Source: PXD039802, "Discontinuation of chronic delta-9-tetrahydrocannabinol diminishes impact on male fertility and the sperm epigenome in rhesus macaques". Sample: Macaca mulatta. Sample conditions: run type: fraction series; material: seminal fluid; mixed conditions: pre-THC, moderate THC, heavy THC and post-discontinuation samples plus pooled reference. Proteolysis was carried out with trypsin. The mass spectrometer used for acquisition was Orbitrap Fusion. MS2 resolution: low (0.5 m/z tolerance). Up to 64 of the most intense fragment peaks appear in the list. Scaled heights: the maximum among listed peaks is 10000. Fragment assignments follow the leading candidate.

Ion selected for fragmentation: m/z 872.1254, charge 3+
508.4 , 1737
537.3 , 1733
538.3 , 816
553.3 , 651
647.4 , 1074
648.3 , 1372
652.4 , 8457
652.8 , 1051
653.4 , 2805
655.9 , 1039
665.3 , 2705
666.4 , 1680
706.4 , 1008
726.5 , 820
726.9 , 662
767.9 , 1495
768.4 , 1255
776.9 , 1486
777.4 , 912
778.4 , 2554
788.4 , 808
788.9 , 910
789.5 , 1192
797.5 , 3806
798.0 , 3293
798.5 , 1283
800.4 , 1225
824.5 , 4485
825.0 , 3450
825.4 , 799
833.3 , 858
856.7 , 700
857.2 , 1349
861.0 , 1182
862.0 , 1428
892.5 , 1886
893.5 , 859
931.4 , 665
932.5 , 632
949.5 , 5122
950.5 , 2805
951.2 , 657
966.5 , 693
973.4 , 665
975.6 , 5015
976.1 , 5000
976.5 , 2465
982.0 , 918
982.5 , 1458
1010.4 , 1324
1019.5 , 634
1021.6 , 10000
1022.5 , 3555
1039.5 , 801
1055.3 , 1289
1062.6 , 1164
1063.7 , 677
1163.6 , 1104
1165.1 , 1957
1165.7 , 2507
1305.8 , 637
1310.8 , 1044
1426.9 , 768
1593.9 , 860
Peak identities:
* 1021.6 = b7
* 652.4 = b3
* 949.5 = y9
* 975.6 = b16++
* 824.5 = b13-H2O++
* 797.5 = y15++
* 1022.5 = b7 isotope
* 950.5 = y9 isotope
* 665.3 = y6
* 778.4 = y7
* 1165.1 = b19++
* 892.5 = y8
* 537.3 = y5
* 767.9 = b12-H2O++
* 776.9 = b12++
* 648.3 = y6-NH3
* 1062.6 = y10
* 1163.6 = y11
* 1310.8 = y12
* 655.9 = y12++
* 982.0 = y19++
* 1593.9 = y15
* 833.3 = b13++
* 726.5 = b11++
* 538.3 = y5 isotope
* 788.4 = y15-H2O++ or b5-H2O
* 1039.5 = b17++
* 966.5 = b16-H2O++
* 1063.7 = y10 isotope
* 931.4 = y9-H2O
* 553.3 = b2
Rank 1: [TMTpro]-TFVPGSQPGEFTLGNIQNHPGL (confident)
Modified residues: a TMTpro tag on the N-terminus | Chemical formula: C112[13C]7H181N29[15N]2O35 | Calculated monoisotopic mass: 2613.3512 Da | Precursor error: +1.2 ppm | Residues whose order the peaks leave open: T1-F2, P4-Q7, P8-E10, N18-H19, P20-L22